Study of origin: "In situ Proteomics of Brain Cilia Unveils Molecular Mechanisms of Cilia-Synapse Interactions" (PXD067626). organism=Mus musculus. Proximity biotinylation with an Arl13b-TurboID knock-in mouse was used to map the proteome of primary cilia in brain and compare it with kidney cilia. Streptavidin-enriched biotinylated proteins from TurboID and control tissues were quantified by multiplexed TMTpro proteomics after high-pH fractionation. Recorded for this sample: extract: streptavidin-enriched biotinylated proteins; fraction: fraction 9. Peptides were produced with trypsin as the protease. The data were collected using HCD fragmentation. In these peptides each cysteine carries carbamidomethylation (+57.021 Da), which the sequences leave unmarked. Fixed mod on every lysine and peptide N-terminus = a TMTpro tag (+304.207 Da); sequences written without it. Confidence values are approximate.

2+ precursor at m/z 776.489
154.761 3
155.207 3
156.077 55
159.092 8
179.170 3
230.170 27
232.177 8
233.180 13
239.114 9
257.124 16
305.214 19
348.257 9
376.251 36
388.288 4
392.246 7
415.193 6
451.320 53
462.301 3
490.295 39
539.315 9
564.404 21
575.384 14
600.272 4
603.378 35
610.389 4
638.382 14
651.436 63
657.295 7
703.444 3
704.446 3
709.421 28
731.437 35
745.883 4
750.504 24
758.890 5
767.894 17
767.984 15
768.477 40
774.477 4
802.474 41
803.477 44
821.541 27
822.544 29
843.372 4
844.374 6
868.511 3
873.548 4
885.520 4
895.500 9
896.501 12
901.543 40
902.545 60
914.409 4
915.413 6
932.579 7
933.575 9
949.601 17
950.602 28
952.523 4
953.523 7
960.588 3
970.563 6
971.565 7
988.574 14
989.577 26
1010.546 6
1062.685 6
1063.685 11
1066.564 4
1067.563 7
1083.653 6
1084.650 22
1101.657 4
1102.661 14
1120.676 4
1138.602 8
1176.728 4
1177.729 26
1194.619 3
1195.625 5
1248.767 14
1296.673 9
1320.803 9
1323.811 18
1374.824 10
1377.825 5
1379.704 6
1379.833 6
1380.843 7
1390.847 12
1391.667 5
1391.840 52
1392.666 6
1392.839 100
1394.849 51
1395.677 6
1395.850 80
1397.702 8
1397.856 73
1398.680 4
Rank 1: ANIQAVSLK
Probability correct: 0.99
Elemental formula: C57[13C]14H124N14[15N]4O19 | Explained intensity: 32% | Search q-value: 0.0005 | Organism: Mus musculus | Order taken from the database: none
Fragment matches: 651.436 is y(3) | 451.320 is y(1) | 802.474 is b(5) | 901.543 is b(6) | 490.295 is b(2) | 376.251 is b(1) | 731.437 is b(4) | 603.378 is b(3) | 821.541 is y(5) | 750.504 is y(4) | 564.404 is y(2) | 305.214 is tag ion | 949.601 is y(6) | 988.574 is b(7) | 575.384 is a(3) | 348.257 is a(1) | 932.579 is y(6)-NH3 | 971.565 is b(7)-H2O 13C | 1083.653 is b(8)-H2O | 970.563 is b(7)-H2O | 1062.685 is y(7) | 1176.728 is y(8) | 1101.657 is b(8) | 873.548 is a(6) | 774.477 is a(5) | 703.444 is a(4) | 462.301 is a(2)